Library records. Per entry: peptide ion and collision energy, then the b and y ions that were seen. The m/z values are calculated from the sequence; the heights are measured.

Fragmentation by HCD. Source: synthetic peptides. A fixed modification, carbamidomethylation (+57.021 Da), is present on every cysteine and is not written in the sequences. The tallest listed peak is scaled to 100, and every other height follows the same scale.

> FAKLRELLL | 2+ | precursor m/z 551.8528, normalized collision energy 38
132.102	30% y1
219.113	23% b2
245.186	20% y2
308.700	4% b5++
347.208	1% b3
373.221	20% b6++
429.763	17% b7++
442.800	14% y7++
460.292	7% b4
478.319	8% y8++
486.305	7% b8++
616.393	9% b5
643.414	37% y5
745.436	30% b6
756.498	85% y6
858.520	45% b7
884.593	100% y7
955.630	51% y8
971.604	16% b8

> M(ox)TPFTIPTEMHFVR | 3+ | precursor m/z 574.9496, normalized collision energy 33
175.119	25% y1
249.090	23% b2
274.187	1% y2
279.661	4% y4++
345.181	7% y5++
421.256	10% y3
508.753	63% y8++
558.315	13% y4
565.295	8% y9++
615.819	2% y10++
689.353	19% y11++
689.355	19% y5
737.879	4% y12++
818.398	9% y6
919.445	11% y7
1016.498	100% y8
1129.582	7% y9
1230.630	9% y10
1377.698	1% y11

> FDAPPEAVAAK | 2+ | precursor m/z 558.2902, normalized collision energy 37
147.113	13% y1
218.150	8% y2
263.103	100% b2
289.187	15% y3
334.140	8% b3
343.198	22% y7++
388.255	10% y4
391.724	62% y8++
431.193	1% b4
459.293	15% y5
588.335	8% y6
685.388	86% y7
782.441	58% y8
853.478	12% y9
968.505	6% y10

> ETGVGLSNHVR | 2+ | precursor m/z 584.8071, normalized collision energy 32
175.119	12% y1
231.098	5% b2
274.187	6% y2
288.119	11% b3
306.664	2% y5++
363.206	3% y6++
387.187	1% b4
391.717	14% y7++
411.246	5% y3
441.251	5% y8++
444.209	1% b5
469.762	9% y9++
520.286	5% y10++
525.289	8% y4
557.293	1% b6
612.321	41% y5
725.405	15% y6
782.427	100% y7
881.495	8% y8
938.517	27% y9
994.495	1% b10
1039.564	2% y10

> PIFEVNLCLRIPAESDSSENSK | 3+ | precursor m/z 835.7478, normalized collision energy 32
147.113	29% y1
211.144	100% b2
234.145	29% y2
348.188	20% y3
358.213	19% b3
487.255	26% b4
651.294	24% y6
710.339	15% y13++
762.424	11% b13++
766.881	23% y14++
846.896	14% y15++
903.439	18% y16++
960.460	52% y17++
1009.994	42% y18++
1074.516	28% y19++
1148.050	95% y20++
1150.486	27% y11
1204.592	24% y21++

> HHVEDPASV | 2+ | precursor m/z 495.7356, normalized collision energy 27
118.086	17% y1
205.118	89% y2
275.125	13% b2
276.155	1% y3
309.635	9% b5++
358.162	63% b6++
373.208	10% y4
374.194	7% b3
393.680	33% b7++
437.196	29% b8++
488.235	2% y5
503.236	9% b4
618.263	83% b5
715.316	9% b6
786.353	100% b7
873.385	20% b8

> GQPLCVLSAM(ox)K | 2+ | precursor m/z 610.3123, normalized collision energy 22
147.113	1% y1
186.087	20% b2
283.140	1% b3
294.148	1% y2
365.185	1% y3
396.224	2% b4
452.217	6% y4
517.772	100% y9++
556.255	1% b5
565.301	2% y5
664.370	2% y6
768.407	1% b7
824.400	7% y7
937.485	2% y8
1034.537	39% y9
1073.512	1% b10

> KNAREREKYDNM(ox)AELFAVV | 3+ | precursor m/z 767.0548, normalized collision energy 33
118.086	33% y1
217.155	65% y2
599.326	6% b5
645.831	67% b10++
702.853	10% b11++
776.370	14% b12++
811.889	27% b13++
876.410	100% b14++
932.952	75% b15++
993.491	16% y16++
1006.486	47% b16++
1029.010	25% y17++
1042.005	77% b17++
1091.539	11% b18++

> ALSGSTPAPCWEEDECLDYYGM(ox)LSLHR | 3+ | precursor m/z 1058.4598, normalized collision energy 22
185.128	6% b2
312.178	4% y2
416.214	5% b5
517.262	18% b6
578.284	8% y9++
685.352	13% b8
1245.014	42% y19++
1329.059	100% y21++
1379.583	8% y22++
1495.125	9% y25++

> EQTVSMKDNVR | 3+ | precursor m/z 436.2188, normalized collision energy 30
175.119	8% y1
258.108	3% b2
274.187	4% y2
316.180	24% y5++
381.700	19% y6++
388.230	15% y3
425.216	100% y7++
474.750	25% y8++
503.257	44% y4
525.274	32% y9++
631.352	46% y5
762.393	13% y6
849.425	39% y7
948.493	2% y8

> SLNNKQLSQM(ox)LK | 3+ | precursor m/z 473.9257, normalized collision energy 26
147.113	3% y1
201.123	17% b2
260.197	2% y2
311.665	3% y5++
315.166	1% b3
343.185	3% b6++
368.207	1% y6++
399.727	1% b7++
407.232	3% y3
429.209	1% b4
432.236	1% y7++
443.243	1% b8++
496.284	7% y8++
535.291	8% y4
553.305	10% y9++
557.304	4% b5
610.327	100% y10++
622.323	34% y5
666.869	5% y11++
685.363	14% b6
735.407	13% y6
798.447	2% b7
863.466	9% y7
991.560	3% y8